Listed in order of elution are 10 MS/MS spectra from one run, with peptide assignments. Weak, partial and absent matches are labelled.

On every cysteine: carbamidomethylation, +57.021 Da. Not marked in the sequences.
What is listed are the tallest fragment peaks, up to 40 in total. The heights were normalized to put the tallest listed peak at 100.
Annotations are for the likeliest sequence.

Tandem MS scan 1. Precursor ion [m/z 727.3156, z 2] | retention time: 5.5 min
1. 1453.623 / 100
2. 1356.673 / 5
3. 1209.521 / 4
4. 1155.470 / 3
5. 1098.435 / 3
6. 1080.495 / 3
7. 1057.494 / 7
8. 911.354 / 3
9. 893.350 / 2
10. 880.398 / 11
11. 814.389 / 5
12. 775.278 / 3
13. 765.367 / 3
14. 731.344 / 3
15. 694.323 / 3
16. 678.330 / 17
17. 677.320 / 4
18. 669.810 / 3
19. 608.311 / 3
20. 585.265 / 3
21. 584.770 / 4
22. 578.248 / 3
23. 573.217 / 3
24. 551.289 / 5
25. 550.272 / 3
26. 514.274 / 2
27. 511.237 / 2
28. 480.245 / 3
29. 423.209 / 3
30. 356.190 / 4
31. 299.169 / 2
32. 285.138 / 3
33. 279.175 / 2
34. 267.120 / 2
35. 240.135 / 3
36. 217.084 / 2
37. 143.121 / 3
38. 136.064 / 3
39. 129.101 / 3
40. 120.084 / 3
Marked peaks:
480.245: y4
608.311: y5
1098.435: y8
1155.470: y9
299.169: b3
356.190: b4
129.101: y1-H2O
677.320: y6-H3PO4
814.389: y7-H3PO4
1057.494: y9-H3PO4
1080.495: b10-H3PO4
1209.521: b11-H3PO4
678.330: parent-H3PO4++
1453.623: parent
Call: GLQGWHS[Phospho]QGFEK
Confidence in the match: 0.99
Close rivals: nothing close
Monoisotopic mass: 1452.6187 Da; Cleavages seen: 4 of 11; Neutral mass: 1452.617 Da

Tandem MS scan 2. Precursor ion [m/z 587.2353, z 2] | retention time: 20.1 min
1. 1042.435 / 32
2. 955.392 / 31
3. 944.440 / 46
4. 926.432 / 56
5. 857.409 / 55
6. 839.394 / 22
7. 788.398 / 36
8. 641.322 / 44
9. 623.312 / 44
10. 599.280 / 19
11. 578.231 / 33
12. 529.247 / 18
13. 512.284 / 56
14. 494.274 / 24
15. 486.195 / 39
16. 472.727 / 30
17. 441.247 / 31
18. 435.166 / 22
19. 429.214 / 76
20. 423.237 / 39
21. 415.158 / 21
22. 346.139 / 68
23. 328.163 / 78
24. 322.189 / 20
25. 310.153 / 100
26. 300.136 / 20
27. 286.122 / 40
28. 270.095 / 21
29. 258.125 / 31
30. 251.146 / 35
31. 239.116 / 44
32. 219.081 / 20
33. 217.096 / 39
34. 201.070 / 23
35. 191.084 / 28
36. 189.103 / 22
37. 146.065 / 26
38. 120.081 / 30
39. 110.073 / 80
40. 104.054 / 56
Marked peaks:
955.392: y7
1042.435: y8
219.081: b2
623.312: y5-H3PO4
857.409: y7-H3PO4
429.214: y7-H3PO4++
944.440: y8-H3PO4
472.727: y8-H3PO4++
201.070: b2-H2O
435.166: b4-H2O
191.084: a2
578.231: parent-H2O++
104.054: imm M
120.081: imm F
Call: MSSFT[Phospho]LS[Phospho]LK
Confidence in the match: 0.70
Close rivals: MSS[Phospho]FTLS[Phospho]LK (0.15)
Localization is not certain.
Neutral mass: 1172.456 Da

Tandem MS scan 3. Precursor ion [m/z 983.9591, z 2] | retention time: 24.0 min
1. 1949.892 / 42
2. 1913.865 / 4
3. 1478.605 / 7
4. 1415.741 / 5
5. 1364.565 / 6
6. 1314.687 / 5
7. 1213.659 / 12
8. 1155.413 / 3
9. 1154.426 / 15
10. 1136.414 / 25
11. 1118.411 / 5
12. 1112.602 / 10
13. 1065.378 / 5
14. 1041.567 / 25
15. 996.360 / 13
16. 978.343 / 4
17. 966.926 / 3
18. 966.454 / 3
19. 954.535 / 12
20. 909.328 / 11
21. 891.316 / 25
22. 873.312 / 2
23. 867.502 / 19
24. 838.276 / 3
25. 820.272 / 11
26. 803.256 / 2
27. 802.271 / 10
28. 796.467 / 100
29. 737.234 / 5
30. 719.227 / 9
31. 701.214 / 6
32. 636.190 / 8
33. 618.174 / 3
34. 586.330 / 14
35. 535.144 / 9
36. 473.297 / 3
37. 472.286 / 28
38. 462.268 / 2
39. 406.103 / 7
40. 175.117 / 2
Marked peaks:
175.117: y1
472.286: y4
586.330: y5
796.467: y7
867.502: y8
954.535: y9
1041.567: y10
1112.602: y11
1213.659: y12
1314.687: y13
1478.605: b15-NH3
Call: AEAAET[Phospho]TTASSAPINPSIR
Confidence in the match: 0.95
Close rivals: nothing close
Monoisotopic mass: 1965.9045 Da; Cleavages seen: 10 of 18; Neutral mass: 1965.904 Da

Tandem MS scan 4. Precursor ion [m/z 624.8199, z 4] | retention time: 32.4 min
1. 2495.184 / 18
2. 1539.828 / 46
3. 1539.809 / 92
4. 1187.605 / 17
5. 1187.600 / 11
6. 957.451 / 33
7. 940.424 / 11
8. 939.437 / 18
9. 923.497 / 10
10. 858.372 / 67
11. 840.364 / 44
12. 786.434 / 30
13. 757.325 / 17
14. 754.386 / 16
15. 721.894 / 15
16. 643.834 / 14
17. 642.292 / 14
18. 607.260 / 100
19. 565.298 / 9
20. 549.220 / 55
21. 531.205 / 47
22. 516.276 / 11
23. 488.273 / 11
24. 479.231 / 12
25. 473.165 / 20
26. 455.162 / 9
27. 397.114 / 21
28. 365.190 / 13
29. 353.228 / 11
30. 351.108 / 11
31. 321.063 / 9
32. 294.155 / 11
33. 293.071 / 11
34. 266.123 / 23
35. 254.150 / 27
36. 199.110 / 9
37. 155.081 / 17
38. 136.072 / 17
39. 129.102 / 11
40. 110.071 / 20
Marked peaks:
786.434: y8
923.497: y9
1187.605: y11
643.834: y12++
721.894: y14++
1539.809: y15
266.123: b3
365.190: b4
479.231: b5
642.292: b6
757.325: b7
858.372: b8
957.451: b9
129.102: y1-H2O
840.364: b8-H2O
939.437: b9-H2O
940.424: b9-NH3
155.081: int PG
254.150: int VPG
294.155: int GHV
110.071: imm H
Call: AGHVNYDTVPGVVYTHPEVASVGK
Confidence in the match: 0.99
Close rivals: nothing close
Monoisotopic mass: 2495.2445 Da; Cleavages seen: 12 of 23; Neutral mass: 2495.250 Da

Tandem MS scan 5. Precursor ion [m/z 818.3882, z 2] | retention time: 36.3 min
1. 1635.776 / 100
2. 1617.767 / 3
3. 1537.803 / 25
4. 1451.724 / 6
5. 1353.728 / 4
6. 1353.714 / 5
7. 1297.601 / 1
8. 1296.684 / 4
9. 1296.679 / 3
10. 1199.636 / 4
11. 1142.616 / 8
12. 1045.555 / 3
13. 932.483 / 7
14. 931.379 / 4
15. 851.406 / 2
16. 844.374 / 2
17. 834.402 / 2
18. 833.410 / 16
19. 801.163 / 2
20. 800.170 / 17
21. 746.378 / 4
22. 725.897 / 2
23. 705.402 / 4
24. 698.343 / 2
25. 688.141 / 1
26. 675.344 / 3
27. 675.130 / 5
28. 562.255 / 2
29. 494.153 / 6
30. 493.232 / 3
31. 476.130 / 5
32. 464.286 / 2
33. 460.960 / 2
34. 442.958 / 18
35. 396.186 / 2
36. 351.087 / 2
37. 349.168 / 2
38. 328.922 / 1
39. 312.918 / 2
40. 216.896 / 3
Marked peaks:
931.379: y9
1297.601: y13
396.186: b5
493.232: b6
705.402: b8
562.255: y6-H3PO4
675.344: y7-H3PO4
746.378: y8-H3PO4
833.410: y9-H3PO4
932.483: y10-H3PO4
1142.616: y12-H3PO4
1199.636: y13-H3PO4
1296.684: y14-H3PO4
1353.714: y15-H3PO4
725.897: y16-H3PO4++
1045.555: b12-H3PO4
464.286: int PGPLV
Call: SPGPGPLVSALS[Phospho]GSSSR
Confidence in the match: 0.60
Close rivals: SPGPGPLVSALSGSSS[Phospho]R (0.15); SPGPGPLVSALSGSS[Phospho]SR (0.15); SPGPGPLVSALSGS[Phospho]SSR (0.10)
Localization is not certain.
Neutral mass: 1634.762 Da

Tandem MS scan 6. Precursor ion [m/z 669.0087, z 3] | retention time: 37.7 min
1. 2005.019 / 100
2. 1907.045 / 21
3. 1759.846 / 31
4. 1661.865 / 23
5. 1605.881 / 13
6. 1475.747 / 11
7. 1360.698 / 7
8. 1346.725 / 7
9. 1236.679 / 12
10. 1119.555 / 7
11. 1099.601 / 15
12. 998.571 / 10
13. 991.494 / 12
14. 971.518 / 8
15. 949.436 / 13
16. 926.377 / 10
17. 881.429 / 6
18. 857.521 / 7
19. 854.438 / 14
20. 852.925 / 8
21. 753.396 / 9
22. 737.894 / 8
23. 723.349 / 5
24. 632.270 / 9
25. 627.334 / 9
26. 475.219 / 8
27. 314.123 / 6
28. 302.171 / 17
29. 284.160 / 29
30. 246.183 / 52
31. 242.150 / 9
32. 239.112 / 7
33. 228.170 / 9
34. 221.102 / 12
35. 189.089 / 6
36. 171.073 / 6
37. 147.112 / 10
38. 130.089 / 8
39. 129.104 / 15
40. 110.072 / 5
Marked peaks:
147.112: y1
246.183: y2
189.089: b2
302.171: b3
1759.846: b15
129.104: y1-H2O
228.170: y2-H2O
998.571: y9-H3PO4
1099.601: y10-H3PO4
1236.679: y11-H3PO4
723.349: y12-NH3++
1605.881: y14-H3PO4
171.073: b2-H2O
284.160: b3-H2O
1661.865: b15-H3PO4
2005.019: parent
242.150: int LQ
110.072: imm H
Call: TSILQQHTGS[Phospho]LRELDVK
Confidence in the match: 0.85
Close rivals: TSILQQHT[Phospho]GSLRELDVK (0.05)
Localization is not certain.
Monoisotopic mass: 2004.0041 Da; Cleavages seen: 4 of 16; Neutral mass: 2004.004 Da

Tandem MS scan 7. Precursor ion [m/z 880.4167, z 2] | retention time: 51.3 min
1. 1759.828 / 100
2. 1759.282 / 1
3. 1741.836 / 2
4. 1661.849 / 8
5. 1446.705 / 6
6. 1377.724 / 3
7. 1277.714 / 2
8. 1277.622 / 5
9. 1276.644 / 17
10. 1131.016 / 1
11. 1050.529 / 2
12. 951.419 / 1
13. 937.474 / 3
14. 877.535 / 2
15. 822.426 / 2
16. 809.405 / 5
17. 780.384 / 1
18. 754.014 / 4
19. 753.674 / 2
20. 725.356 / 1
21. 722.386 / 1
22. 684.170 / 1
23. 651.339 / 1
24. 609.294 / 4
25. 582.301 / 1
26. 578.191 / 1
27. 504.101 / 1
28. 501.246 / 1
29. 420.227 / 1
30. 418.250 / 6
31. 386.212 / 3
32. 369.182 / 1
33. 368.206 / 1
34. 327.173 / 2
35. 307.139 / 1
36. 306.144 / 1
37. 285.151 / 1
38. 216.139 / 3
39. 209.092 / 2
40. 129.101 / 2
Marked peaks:
609.294: y5
722.386: y6
809.405: y7
937.474: y8
1276.644: y11
1377.724: y12
951.419: b8
1446.705: y13-H3PO4
285.151: b3-H3PO4
1759.828: parent
Call: SKS[Phospho]TPELQSLGETFR
Confidence in the match: 0.65
Close rivals: SKST[Phospho]PELQSLGETFR (0.20); S[Phospho]KSTPELQSLGETFR (0.15)
Localization is not certain.
Neutral mass: 1758.819 Da

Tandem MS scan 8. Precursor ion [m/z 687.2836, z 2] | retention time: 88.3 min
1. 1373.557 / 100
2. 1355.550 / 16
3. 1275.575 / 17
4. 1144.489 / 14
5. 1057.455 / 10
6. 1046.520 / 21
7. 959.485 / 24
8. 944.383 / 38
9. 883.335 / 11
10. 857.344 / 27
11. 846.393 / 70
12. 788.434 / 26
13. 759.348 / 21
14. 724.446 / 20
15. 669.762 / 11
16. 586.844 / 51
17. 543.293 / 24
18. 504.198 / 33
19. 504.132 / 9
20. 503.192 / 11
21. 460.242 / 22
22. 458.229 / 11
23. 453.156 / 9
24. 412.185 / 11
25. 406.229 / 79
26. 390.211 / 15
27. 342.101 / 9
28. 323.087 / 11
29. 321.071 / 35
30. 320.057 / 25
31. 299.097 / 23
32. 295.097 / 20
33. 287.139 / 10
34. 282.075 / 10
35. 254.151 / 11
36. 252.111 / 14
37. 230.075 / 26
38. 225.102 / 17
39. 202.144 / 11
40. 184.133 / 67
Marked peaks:
857.344: y7
944.383: y8
1057.455: y9
1144.489: y10
230.075: b2
287.139: y2-NH3
543.293: y5-H3PO4
759.348: y7-H3PO4
846.393: y8-H3PO4
959.485: y9-H3PO4
1046.520: y10-H3PO4
299.097: b3-H2O
412.185: b4-H2O
1373.557: parent
Call: NDSLSSEGS[Phospho]LER
Confidence in the match: 0.85
Close rivals: NDSLSS[Phospho]EGSLER (0.05)
Localization is not certain.
Monoisotopic mass: 1372.5508 Da; Cleavages seen: 4 of 11; Neutral mass: 1372.553 Da

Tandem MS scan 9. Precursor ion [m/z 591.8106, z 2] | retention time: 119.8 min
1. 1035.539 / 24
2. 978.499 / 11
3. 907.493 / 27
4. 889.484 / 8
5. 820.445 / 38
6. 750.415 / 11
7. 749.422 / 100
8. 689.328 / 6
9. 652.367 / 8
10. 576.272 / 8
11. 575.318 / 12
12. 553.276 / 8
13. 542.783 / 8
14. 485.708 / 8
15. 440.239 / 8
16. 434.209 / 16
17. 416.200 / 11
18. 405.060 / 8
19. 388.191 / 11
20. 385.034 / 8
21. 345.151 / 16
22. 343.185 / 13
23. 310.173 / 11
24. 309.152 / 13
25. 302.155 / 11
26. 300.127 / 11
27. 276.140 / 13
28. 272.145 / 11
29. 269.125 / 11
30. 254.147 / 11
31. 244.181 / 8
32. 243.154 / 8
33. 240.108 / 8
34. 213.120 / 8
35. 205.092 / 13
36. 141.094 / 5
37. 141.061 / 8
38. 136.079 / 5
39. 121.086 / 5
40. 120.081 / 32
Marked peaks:
310.173: y2
652.367: y6
749.422: y7
820.445: y8
907.493: y9
1035.539: y11
434.209: b5
889.484: y9-H2O
345.151: b4-H2O
416.200: b5-H2O
120.081: imm F
121.086: imm F M+1
Call: FGASAPAGTLYK
Confidence in the match: 0.99
Close rivals: nothing close
Monoisotopic mass: 1181.6081 Da; Cleavages seen: 6 of 11; Neutral mass: 1181.607 Da

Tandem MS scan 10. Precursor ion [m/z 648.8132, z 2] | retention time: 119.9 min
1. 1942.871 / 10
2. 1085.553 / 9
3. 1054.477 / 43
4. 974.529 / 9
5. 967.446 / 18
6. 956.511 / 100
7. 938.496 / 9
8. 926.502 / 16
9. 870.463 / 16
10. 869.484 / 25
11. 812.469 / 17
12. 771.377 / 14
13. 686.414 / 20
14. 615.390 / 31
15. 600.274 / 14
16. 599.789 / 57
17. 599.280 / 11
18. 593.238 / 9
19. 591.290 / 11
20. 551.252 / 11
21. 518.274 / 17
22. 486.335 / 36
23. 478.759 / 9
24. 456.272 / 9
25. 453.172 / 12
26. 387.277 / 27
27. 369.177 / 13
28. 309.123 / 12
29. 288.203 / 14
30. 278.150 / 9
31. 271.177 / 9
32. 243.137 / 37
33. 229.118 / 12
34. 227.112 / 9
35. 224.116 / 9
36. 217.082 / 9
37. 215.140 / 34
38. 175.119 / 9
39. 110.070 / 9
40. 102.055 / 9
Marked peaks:
175.119: y1
288.203: y2
387.277: y3
486.335: y4
615.390: y5
686.414: y6
967.446: y9
1054.477: y10
243.137: b2
271.177: y2-NH3
812.469: y8-H3PO4
869.484: y9-H3PO4
956.511: y10-H3PO4
478.759: y10-H3PO4++
1085.553: y11-H3PO4
369.177: b4-H2O
215.140: a2
217.082: int ES
229.118: int EV
102.055: imm E
Call: LESGGS[Phospho]AEVVLR
Confidence in the match: 0.99
Close rivals: nothing close
Monoisotopic mass: 1295.6122 Da; Cleavages seen: 8 of 11; Neutral mass: 1295.612 Da

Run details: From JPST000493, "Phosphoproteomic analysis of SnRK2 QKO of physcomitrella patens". Experimental condition: organism: Physcomitrella patens. Protease used: trypsin. Mass spectrometer: TripleTOF 5600.